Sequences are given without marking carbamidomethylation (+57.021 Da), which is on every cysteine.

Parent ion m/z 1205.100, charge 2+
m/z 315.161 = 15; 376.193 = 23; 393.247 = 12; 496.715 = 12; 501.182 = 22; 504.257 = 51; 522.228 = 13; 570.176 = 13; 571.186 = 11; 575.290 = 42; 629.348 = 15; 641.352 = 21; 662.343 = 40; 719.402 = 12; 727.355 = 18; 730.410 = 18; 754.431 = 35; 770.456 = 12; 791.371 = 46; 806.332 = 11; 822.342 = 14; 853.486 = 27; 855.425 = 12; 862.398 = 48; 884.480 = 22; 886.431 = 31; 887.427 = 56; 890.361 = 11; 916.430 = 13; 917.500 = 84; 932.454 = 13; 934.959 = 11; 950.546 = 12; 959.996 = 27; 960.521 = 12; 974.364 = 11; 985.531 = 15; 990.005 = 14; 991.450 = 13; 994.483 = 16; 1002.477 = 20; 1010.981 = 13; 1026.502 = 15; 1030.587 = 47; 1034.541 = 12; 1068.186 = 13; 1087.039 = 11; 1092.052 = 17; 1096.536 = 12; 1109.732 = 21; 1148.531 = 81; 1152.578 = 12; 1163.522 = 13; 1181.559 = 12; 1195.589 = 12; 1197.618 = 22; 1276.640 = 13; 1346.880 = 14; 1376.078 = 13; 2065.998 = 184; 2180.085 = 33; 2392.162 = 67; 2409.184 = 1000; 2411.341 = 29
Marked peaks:
- 376.193: y3
- 504.257: y4
- 575.290: y5
- 641.352: b6
- 754.431: b7
- 791.371: y7
- 862.398: y8
- 917.500: b8
- 1030.587: b9
- 1148.531: y11
- 2065.998: y19
- 2409.184: precursor
Top hit: TELPLSLYLCAGTQAESAQSNR
P(correct): 0.99
Other contenders: -
Modified residues: only the fixed ones
Backbone bonds with an ion: 11 of 21
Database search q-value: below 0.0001
Source protein: Glutamate-rich WD repeat-containing protein 1 (Grwd1, Q810D6)
Position in protein: 81-102
Organism: Mus musculus
Observed mass: 2408.185 Da
Order not fixed by the main ion series: T1-L3, P4-S6, C10-A11, G12-Q14, E16-S17, S20-R22

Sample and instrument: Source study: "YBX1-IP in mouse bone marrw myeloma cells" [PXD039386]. The sample was taken from Mus musculus. The enzyme used for digestion was trypsin. Peptides were fragmented with CID and the spectra were recorded on Q Exactive HF.